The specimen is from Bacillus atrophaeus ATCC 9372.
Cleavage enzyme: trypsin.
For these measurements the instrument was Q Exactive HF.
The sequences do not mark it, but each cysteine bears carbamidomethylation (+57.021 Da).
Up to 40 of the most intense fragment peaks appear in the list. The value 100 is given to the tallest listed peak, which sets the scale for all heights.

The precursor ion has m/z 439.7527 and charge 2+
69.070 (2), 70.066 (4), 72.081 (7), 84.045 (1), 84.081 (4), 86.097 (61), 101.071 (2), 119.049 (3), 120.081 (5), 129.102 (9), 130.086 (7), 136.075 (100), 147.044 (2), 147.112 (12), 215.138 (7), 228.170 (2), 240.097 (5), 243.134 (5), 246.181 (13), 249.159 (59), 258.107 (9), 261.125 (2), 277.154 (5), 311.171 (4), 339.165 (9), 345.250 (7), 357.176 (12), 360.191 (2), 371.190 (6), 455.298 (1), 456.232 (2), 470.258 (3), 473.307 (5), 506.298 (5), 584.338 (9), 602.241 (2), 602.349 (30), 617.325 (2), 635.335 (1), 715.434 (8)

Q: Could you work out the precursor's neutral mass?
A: In daltons, 877.491, from (m/z − 1.00728) × 2.

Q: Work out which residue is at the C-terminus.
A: K, lysine.

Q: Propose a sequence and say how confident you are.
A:
#1 YIEQVVK, probability 0.99

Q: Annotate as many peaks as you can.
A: [(72.081, "immonium V"), (84.045, "immonium E-H2O"), (84.081, "immonium K-NH3"), (86.097, "immonium L/I"), (101.071, "immonium Q"), (129.102, "y1-H2O"), (130.086, "y1-NH3"), (136.075, "immonium Y"), (147.112, "y1"), (215.138, "int(IE-CO)"), (228.170, "y2-H2O"), (240.097, "int(EQ-H2O)"), (243.134, "int(IE)"), (246.181, "y2"), (249.159, "a2"), (258.107, "int(EQ)"), (277.154, "b2"), (339.165, "int(EQV-H2O)"), (345.250, "y3"), (357.176, "int(EQV)"), (371.190, "int(IEQ)"), (455.298, "y4-H2O"), (470.258, "int(IEQV)"), (473.307, "y4"), (584.338, "y5-H2O"), (602.349, "y5"), (715.434, "y6")]

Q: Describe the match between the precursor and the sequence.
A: Computed m/z 439.7527, giving -0.1 ppm error.

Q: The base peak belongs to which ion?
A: m/z: 136.075 | Ion: immonium Y | Description: the immonium ion of tyrosine

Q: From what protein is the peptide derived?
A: Aspartate ammonia-lyase (BATR1942_10070, A0ABM5LYH3), residues 245 to 251.